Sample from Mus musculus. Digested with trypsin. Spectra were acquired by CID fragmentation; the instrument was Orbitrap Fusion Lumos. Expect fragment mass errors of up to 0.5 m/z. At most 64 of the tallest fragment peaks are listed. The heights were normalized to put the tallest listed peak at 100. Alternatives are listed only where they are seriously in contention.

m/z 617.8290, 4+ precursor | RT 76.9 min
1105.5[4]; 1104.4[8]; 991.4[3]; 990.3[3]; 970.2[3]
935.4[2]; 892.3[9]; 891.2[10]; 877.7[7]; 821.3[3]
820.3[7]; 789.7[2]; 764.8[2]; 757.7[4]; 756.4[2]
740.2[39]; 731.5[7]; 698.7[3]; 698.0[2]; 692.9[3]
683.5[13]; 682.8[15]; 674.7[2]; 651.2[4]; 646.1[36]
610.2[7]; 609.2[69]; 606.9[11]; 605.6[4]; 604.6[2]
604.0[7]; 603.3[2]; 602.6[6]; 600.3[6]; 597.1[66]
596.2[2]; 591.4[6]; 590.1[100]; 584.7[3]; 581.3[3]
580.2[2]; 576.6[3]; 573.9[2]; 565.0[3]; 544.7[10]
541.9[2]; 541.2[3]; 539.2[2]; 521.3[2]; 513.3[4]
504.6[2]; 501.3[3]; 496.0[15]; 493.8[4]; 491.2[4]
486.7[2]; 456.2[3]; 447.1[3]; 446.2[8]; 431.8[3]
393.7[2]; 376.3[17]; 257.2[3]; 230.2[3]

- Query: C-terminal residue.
  K, lysine.

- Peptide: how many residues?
  19 residues long.

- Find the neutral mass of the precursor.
  Multiplying (m/z − 1.00728) by 4 gives a neutral mass of 2467.287 Da.

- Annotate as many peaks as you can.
  y1 +K(tmt)	376.3
y2 +H	513.3
y9²⁺	590.1
y10²⁺ +W	682.8
y11²⁺ +N	740.2
b3 +(tmt)-VGD	501.3
b6 +FGD	820.3
b7 +A	891.2
b8 +V	990.3
b9 +N	1104.4
b10²⁺ +W	646.1
b8²⁺ or y2-NH3	496.0
b6 13C	821.3
b9 13C	1105.5

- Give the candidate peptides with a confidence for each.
  (tmt)-VGDFGDAVNWPTPGEIAHK(tmt) (prob. 0.99)

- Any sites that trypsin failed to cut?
  None present.

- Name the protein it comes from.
  La-related protein 1 (Larp1, Q6ZQ58), residues 140 to 158.

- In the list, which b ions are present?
  b3, b6, b7, b8, b9 and b10.

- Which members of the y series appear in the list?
  y1, y2, y9, y10 and y11.